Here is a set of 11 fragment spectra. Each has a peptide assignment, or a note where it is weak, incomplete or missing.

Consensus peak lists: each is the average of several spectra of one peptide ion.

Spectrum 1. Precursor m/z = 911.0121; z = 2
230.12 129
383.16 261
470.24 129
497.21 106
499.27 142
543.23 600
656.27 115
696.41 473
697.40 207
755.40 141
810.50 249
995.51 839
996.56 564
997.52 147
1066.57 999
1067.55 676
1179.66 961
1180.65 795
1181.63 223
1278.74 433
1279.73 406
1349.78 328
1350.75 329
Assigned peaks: y9 (1066.57) | y10 (1179.66) | y8 (995.51) | y10 M+1 (1180.65) | y9 M+1 (1067.55) | b5 (543.23) | y8 M+1 (996.56) | y6 (696.41) | y11 (1278.74) | y11 M+1 (1279.73) | y12 M+1 (1350.75) | y12 (1349.78) | y3 (383.16) | y6 M+1 (697.40) | b7 (755.40)
Rank 1: DGIWAVLAWLSILAHR
Chance of being right: 0.90
PTMs: none
Molecular formula: C87H133N23O20
Cleavages seen: 7 of 15

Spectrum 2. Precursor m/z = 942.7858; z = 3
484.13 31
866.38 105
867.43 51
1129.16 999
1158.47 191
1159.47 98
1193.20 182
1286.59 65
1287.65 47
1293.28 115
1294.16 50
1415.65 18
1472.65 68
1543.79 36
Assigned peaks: y20^2+ (1129.16) | y9 (1158.47) | y21^2+ (1193.20) | y23^2+ (1293.28) | y7 (866.38) | y9 M+1 (1159.47) | y12 (1472.65) | y10 (1286.59) | y7 M+1 (867.43) | y10 M+1 (1287.65) | y13 (1543.79) | y11 (1415.65)
Rank 1: AAVAEKPAGEEETAGEKYEYQAEVTR
Chance of being right: 0.90
PTMs: none
Molecular formula: C121H188N32O46
Cleavages seen: 9 of 25

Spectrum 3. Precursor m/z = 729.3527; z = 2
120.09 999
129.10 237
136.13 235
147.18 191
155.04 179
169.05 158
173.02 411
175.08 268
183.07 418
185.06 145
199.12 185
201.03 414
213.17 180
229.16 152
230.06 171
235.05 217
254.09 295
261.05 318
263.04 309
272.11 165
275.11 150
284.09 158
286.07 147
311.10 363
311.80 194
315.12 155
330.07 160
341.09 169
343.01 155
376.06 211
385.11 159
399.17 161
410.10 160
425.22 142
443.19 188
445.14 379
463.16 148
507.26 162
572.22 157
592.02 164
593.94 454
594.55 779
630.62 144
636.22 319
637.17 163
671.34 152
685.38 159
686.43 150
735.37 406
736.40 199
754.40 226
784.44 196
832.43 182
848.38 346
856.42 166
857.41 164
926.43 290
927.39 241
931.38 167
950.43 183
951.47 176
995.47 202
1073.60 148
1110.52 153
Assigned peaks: Imm-F (120.09) | b2-18 (183.07) | b2 (201.03) | a2 (173.02) | y6 (735.37) | b4-18 (445.14) | y7 (848.38) | y5 (636.22) | y2 (261.05) | y1-18 (129.10) | y8 (995.47) | y6 M+1 (736.40) | y1 (147.18) | y5 M+1 (637.17) | y4 (507.26) | b3-18 (330.07) | y9 (1110.52) | b4 (463.16)
Rank 1: EAFDFLVEM[Oxidation]VNK
Chance of being right: 0.99
PTMs: oxidation on M9
Molecular formula: C66H100N14O21S
Cleavages seen: 9 of 11

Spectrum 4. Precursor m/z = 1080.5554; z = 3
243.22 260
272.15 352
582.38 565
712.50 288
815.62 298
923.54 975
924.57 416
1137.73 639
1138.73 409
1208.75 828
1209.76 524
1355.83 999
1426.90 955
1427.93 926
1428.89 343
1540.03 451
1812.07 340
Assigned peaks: y12 (1355.83) | y8 (923.54) | y13 (1426.90) | y13 M+1 (1427.93) | y11 (1208.75) | y10 (1137.73) | y5 (582.38) | y11 M+1 (1209.76) | y14 (1540.03) | y8 M+1 (924.57) | y10 M+1 (1138.73) | b16^2+ (815.62)
Rank 1: AAMIESGQGIDWAVAEALAFATLIVEGNHVR
Chance of being right: 0.60

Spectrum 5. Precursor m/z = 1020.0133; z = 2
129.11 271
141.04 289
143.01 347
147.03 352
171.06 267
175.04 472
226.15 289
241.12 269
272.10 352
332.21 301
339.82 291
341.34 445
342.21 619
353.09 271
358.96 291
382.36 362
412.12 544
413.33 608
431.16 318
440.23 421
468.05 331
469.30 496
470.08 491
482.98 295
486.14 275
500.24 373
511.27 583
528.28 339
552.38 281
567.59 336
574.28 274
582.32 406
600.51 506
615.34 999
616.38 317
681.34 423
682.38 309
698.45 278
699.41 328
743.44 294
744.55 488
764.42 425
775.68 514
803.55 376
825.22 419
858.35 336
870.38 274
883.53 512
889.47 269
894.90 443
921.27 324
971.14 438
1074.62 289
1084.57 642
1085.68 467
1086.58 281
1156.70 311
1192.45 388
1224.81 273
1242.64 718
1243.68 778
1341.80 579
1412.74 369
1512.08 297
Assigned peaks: y5 (615.34) | y11 (1242.64) | y9 (1084.57) | b6-17 (511.27) | y12 (1341.80) | y9 M+1 (1085.68) | b8-17 (681.34) | b5-17 (440.23) | y4-18 or a6 (500.24) | y13 (1412.74) | y1 (147.03) | a2 (143.01) | b6 (528.28) | y7 (858.35) | y5 M+1 (616.38) | y3 (332.21) | y14 (1512.08) | y6 (743.44) | b8 (698.45) | y1-18 (129.11) | b2 (171.06)
Rank 1: AVDNGAVAVSAPEDKPWGQK
Chance of being right: 0.99
PTMs: none
Molecular formula: C89H139N25O30
Cleavages seen: 11 of 19

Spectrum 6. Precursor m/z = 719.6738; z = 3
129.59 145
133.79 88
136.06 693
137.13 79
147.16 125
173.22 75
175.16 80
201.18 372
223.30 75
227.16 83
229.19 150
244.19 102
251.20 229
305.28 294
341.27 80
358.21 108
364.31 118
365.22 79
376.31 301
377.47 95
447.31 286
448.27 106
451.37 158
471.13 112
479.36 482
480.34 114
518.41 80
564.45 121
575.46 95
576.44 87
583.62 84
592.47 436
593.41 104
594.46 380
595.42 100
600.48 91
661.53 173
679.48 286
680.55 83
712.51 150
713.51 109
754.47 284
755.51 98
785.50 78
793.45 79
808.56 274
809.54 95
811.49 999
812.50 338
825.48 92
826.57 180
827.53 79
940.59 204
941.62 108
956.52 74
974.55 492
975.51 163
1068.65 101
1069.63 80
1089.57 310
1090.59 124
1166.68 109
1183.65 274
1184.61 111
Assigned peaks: y8 (811.49) | Imm-Y (136.06) | y9 (974.55) | b4 (479.36) | b5 or b10^2+ (592.47) | y6 (594.46) | a2 (201.18) | y8 M+1 (812.50) | y10 (1089.57) | y4 (376.31) | y3 (305.28) | y5 (447.31) | b6 (679.48) | y7 (754.47) | b7-18 (808.56) | b10 (1183.65) | b8 (940.59) | b7 (826.57) | b6-18 (661.53) | y9 M+1 (975.51) | a4 (451.37) | b2 (229.19) | y1 (147.16) | y10 M+1 (1090.59) | a5 (564.45) | b4 M+1 (480.34) | b8^2+ (471.13) | b10 M+1 (1184.61) | b10-17 (1166.68) | b8 M+1 (941.62) | y5 M+1 (448.27) | b9 (1068.65) | y6 M+1 (595.42) | y7 M+1 (755.51) | b7-18 M+1 (809.54) | y4 M+1 (377.47) | b10-18^2+ (583.62) | b6 M+1 (680.55) | b9 M+1 (1069.63) | y8-18 (793.45) | b7 M+1 (827.53)
Rank 1: DILHISFNQDYGC[Carbamidomethyl]FAAGTK
Chance of being right: 0.99
PTMs: carbamidomethylation on C13
Molecular formula: C96H141N25O30S
Cleavages seen: 14 of 18

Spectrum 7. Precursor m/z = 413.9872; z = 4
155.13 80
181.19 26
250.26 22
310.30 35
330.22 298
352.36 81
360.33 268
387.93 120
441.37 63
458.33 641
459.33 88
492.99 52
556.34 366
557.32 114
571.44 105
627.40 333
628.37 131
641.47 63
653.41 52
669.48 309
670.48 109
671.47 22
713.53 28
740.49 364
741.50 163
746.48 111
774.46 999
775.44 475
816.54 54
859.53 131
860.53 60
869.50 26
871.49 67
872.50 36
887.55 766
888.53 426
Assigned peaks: b7 (774.46) | b8 (887.55) | b7 M+1 (775.44) | b8 M+1 (888.53) | y6 (669.48) | y3 (360.33) | b7^2+ (387.93) | y6 M+1 (670.48) | b6^2+ (352.36) | b9^2+ (492.99) | b8-18 (869.50)
Rank 1: FAFEHAAIPVIPGRK
Chance of being right: 0.85
PTMs: none
Molecular formula: C79H121N21O18
Cleavages seen: 5 of 14

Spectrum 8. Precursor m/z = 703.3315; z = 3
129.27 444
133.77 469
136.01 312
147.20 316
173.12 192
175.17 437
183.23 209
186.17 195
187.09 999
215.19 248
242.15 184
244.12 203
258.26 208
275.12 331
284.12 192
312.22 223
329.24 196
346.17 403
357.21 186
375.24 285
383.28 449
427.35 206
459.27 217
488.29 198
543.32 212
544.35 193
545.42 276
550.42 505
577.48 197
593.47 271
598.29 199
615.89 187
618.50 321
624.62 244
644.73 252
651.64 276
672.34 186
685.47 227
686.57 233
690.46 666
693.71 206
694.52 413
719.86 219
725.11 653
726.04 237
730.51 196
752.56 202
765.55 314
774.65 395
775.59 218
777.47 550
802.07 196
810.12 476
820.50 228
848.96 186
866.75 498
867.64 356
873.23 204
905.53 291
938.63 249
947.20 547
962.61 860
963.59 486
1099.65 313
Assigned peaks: a2 (187.09) | y9 (962.61) | y6 (690.46) | y13^2+ (725.11) | y7 (777.47) | y10^2+ (550.42) | y9 M+1 (963.59) | y15^2+ (810.12) | y3 (383.28) | y1 (175.17) | y14^2+ (774.65) | y10 (1099.65) | y8 (905.53) | b3 (375.24) | y12^2+ (651.64) | y5 or b11-18^2+ (593.47) | y17-18^2+ (938.63) | b2 (215.19) | y2 (312.22) | b5-18 (543.32) | y11^2+ (615.89) | b3-18 (357.21)
Rank 1: DVC[Carbamidomethyl]N[Deamidated]AVFAMHGQSPPIAHR
Chance of being right: 0.99
PTMs: carbamidomethylation on C3 and deamidation on N4
Molecular formula: C90H138N28O27S2
Cleavages seen: 15 of 18

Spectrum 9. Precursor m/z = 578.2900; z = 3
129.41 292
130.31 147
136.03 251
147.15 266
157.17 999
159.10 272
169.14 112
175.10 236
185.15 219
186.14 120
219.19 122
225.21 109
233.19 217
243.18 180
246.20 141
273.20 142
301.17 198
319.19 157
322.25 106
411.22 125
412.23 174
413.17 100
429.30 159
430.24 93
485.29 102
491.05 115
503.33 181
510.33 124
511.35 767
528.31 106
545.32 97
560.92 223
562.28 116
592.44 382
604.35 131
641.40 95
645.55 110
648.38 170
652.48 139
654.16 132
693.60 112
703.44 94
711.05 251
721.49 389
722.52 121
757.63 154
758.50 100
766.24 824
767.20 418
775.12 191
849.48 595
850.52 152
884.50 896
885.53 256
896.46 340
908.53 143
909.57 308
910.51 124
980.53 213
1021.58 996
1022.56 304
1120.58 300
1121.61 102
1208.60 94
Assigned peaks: a2 or y1-18 (157.17) | y8 (1021.58) | y7 (884.50) | y8^2+ (511.35) | b7 (849.48) | y6 (721.49) | y5 (592.44) | y8 M+1 (1022.56) | y9 (1120.58) | Imm-W (159.10) | y7 M+1 (885.53) | y11^2+ (711.05) | Imm-Y (136.03) | y1 (175.10) | y9^2+ (560.92) | b2 (185.15) | y12^2+ (775.12) | b7 M+1 (850.52) | y10^2+ (654.16) | y6 M+1 (722.52) | b9-18^2+ (562.28) | y2 (322.25) | y9 M+1 (1121.61) | y6-18 (703.44)
Rank 1: AIQNWVHYEGNVFR
Chance of being right: 0.99
PTMs: none
Molecular formula: C80H113N23O21
Cleavages seen: 10 of 13

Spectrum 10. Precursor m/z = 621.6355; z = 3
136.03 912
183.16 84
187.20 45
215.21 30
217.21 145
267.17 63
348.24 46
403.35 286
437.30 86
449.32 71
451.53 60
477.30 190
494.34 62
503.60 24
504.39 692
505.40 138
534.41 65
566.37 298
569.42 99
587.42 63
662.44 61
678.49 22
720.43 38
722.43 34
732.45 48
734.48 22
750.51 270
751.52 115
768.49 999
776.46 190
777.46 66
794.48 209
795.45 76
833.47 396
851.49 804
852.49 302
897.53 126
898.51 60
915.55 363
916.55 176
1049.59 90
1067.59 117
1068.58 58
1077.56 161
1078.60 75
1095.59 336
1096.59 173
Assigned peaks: y6 (768.49) | Imm-Y (136.03) | b8 (851.49) | y4 (504.39) | b8-18 (833.47) | y7 (915.55) | b10 (1095.59) | b8 M+1 (852.49) | b5 (566.37) | y3 (403.35) | y6-18 (750.51) | b7 (794.48) | b4-18 (477.30) | b7-18 (776.46) | y7 M+1 (916.55) | b10 M+1 (1096.59) | b10-18 (1077.56) | y4 M+1 (505.40) | y7-18 (897.53) | a10 (1067.59) | y6-18 M+1 (751.52) | b7 M+1 (795.45) | b10-18 M+1 (1078.60) | b7-18 M+1 (777.46) | y5-18 (587.42)
Rank 1: EVEHALDGPFYTTLDR
Chance of being right: 0.90
PTMs: none
Molecular formula: C83H123N21O28
Cleavages seen: 7 of 15
Organism: Zea mays

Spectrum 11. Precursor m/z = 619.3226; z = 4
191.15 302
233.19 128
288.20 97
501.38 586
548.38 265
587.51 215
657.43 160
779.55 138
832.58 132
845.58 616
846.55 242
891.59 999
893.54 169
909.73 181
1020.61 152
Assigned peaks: y8 (845.58) | y8 M+1 (846.55) | y18^2+ (909.73) | b6 (657.43)
Rank 1: DGHHPIGTPPSEHPAVPKPPPGPR
Chance of being right: 0.60

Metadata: organism=Zea mays. Fragmentation = HCD. Fragment m/z values are accurate only to about 0.5.